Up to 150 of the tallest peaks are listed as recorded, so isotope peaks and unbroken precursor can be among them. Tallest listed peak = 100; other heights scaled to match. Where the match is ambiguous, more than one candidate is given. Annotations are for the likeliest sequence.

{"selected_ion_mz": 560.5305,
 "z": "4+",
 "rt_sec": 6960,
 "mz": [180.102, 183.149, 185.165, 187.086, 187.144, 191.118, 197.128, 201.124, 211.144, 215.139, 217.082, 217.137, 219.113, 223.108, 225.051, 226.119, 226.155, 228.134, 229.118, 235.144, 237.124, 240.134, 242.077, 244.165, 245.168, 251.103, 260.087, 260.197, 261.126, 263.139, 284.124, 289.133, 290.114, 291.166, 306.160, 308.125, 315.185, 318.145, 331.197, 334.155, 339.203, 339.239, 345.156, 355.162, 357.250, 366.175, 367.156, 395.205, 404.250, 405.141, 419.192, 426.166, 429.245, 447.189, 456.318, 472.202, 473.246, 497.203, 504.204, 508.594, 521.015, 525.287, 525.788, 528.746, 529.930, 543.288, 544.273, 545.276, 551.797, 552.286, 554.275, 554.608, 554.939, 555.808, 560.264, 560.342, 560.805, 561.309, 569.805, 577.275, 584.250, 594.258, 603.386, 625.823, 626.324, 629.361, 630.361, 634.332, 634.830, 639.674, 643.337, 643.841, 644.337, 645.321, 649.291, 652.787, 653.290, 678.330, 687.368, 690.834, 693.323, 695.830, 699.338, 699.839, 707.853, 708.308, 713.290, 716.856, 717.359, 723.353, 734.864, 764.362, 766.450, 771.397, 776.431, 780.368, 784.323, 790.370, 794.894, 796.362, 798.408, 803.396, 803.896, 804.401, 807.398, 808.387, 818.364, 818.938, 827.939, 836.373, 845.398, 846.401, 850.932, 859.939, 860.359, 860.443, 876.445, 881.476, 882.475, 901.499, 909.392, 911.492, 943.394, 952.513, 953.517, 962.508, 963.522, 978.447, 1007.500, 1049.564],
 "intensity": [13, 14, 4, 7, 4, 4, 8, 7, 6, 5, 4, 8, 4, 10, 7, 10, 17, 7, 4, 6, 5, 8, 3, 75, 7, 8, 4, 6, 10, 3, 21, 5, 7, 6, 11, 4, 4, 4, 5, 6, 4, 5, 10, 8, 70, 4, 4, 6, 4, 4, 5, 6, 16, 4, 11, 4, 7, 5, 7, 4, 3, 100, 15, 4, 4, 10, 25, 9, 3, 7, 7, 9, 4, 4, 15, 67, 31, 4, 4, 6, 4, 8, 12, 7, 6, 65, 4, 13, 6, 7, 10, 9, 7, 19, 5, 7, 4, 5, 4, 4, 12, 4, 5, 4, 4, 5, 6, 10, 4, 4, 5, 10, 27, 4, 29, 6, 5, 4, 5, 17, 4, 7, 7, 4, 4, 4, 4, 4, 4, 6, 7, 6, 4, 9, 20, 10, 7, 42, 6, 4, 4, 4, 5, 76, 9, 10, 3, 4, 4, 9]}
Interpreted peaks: y2 +PK 244.165, y4 +GQ 429.245, y5 +N[+0.9840] 544.273, y6 +T 645.321, y7 +Y 808.387, y12²⁺ 734.864, y13²⁺ +H 803.396, y14²⁺ +L 859.939, y2-H2O 226.155, y7-H2O 790.370, y13-CH4SO²⁺ 771.397, y14-CH4SO²⁺ 827.939, y14-H2O²⁺ 850.932, b3-NH3 242.077, b4-NH3 405.141, b5-NH3 504.204, b9-NH3 1007.500, b12-NH3²⁺ 707.853, y2 iso1 245.168, y5 iso1 545.276, y13²⁺ iso1 803.896, y13²⁺ iso2 804.401, y14²⁺ iso1 860.443
ID: NGSYVLHRPLFM[+15.9949]YTN[+0.9840]GQPK (prob. 75%); alternatively N[+0.9840]GSYVLHRPLFM[+15.9949]YTNGQPK (prob. 15%); alternatively something unlisted (prob. 10%)
These differ only in where the modification sits.
Precursor neutral mass: 2238.093 Da

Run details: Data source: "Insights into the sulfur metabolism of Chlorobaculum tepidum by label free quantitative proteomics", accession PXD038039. This sample is of Chlorobaculum tepidum TLS origin. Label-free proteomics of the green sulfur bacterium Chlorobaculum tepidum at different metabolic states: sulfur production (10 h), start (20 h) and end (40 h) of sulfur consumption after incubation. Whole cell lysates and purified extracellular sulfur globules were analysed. Recorded for this sample: material: whole cell lysate; time: 20 hours post incubation. The digest was prepared with trypsin. Precursor fragmentation: HCD.